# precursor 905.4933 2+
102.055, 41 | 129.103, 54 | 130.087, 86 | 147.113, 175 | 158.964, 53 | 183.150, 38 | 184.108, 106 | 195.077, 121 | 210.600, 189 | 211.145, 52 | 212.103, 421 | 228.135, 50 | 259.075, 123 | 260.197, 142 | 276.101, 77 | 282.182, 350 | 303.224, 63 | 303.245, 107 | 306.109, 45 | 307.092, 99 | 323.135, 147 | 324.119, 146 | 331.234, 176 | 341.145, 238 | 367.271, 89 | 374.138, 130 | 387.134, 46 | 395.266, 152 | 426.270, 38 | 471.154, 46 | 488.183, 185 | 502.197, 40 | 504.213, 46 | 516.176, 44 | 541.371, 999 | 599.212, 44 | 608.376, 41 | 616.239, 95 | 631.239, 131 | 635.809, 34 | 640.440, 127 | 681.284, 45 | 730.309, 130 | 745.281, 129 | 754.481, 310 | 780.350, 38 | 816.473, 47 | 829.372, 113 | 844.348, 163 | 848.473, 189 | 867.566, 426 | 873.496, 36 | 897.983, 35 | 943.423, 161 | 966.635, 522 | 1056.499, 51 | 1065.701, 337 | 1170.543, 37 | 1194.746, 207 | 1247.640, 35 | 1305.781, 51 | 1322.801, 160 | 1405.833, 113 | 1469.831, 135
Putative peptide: NPEM(+15.99)QEVVINVPLAIK, 99%
Modifications: oxidation on M4
Calculated mass: 1808.9706 Da
Share of listed intensity explained: 87%
Bonds covered: 14 of 15
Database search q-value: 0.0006
Species: Synechocystis sp.
Order taken from the database: P12-L13
Fragment assignments: {"Imm-E": 102.055, "y1-H2O": 129.103, "y1-NH3": 130.087, "y1": 147.113, "PL-CO internal": 183.150, "a2": 184.108, "b2-NH3": 195.077, "PL internal": 211.145, "b2": 212.103, "IN internal": 228.135, "y2": 260.197, "M(+15.99)Q internal": 276.101, "PLA internal": 282.182, "b3-H2O": 323.135, "b3-NH3": 324.119, "y3": 331.234, "b3": 341.145, "PEM(+15.99) internal": 374.138, "PLAI internal": 395.266, "VVIN internal": 426.270, "b4-NH3": 471.154, "b4": 488.183, "PEM(+15.99)Q internal": 502.197, "M(+15.99)QEV internal": 504.213, "y5": 541.371, "b5-NH3": 599.212, "b5": 616.239, "PEM(+15.99)QE internal": 631.239, "y6": 640.440, "b6-CH4SO": 681.284, "PEM(+15.99)QEV internal": 730.309, "b6": 745.281, "y7": 754.481, "b7-CH4SO": 780.350, "y15-CH4SO++": 816.473, "b7": 844.348, "y15++": 848.473, "y8": 867.566, "p-CH4SO++": 873.496, "b8": 943.423, "y9": 966.635, "b9": 1056.499, "y10": 1065.701, "b10": 1170.543, "y11": 1194.746, "y12-NH3": 1305.781, "y12": 1322.801, "y13-CH4SO": 1405.833, "y13": 1469.831}

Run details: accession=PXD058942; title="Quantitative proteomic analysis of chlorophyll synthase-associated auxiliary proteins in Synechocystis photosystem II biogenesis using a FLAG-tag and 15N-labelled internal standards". The sample material stems from Synechocystis sp. PCC 6803. Experimental condition: strain: FLAG-ChlG/ΔchlG/ΔhliC; genotype: FLAG-tagged ChlG, chlG deletion, hliC knockout; material: thylakoid membranes; treatment: high light (300 µmol photons m-2 s-1); time: 2 h high light; medium: BG11; extract: anti-FLAG pulldown of FLAG-ChlG complexes. Proteins were digested with trypsin. Spectra from Q Exactive HF.